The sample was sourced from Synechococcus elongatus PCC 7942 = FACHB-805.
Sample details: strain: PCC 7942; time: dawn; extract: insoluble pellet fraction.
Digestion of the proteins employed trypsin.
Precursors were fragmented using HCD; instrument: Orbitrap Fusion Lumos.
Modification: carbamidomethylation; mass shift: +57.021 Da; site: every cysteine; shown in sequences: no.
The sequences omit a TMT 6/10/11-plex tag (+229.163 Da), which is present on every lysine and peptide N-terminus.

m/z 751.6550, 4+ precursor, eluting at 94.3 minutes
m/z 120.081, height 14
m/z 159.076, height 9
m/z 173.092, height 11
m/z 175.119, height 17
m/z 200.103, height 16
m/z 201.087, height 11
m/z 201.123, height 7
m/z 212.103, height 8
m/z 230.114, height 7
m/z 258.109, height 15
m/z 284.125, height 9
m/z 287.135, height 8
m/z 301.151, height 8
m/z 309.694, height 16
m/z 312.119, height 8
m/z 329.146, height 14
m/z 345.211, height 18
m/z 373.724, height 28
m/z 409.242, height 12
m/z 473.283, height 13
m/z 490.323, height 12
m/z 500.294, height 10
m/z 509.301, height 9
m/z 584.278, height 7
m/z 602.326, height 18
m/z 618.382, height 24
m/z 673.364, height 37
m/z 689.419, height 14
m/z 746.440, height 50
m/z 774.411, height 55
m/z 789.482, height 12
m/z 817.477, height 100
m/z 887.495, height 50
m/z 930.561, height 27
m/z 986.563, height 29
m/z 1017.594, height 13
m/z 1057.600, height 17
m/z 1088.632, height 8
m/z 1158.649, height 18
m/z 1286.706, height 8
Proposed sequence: LFQAGAISAQEAETAQTAVLTAEQAVR (confidence 0.99)
PTMs: only the fixed ones
Formula: C127[13C]4H216N35[15N]O44
Protein's organism: Synechococcus elongatus
Measured neutral mass: 3002.591 Da
Identified fragments:
  175.119 y(1)
  473.283 y(4)
  602.326 y(5)
  673.364 y(6)
  774.411 y(7)
  887.495 y(8)
  986.563 y(9)
  1057.600 y(10)
  1158.649 y(11)
  1286.706 y(12)
  490.323 b(2)
  618.382 b(3)
  689.419 b(4)
  746.440 b(5)
  817.477 b(6)
  930.561 b(7)
  1017.594 b(8)
  1088.632 b(9)
  789.482 a(6)
  159.076 internal-SA
  173.092 internal-TA
  200.103 internal-QA
  201.087 internal-EA
  201.123 internal-IS
  212.103 internal-QT-H2O
  230.114 internal-QT
  258.109 internal-QE
  287.135 internal-SAQ
  301.151 internal-TAQ
  329.146 internal-AQE
  120.081 imm F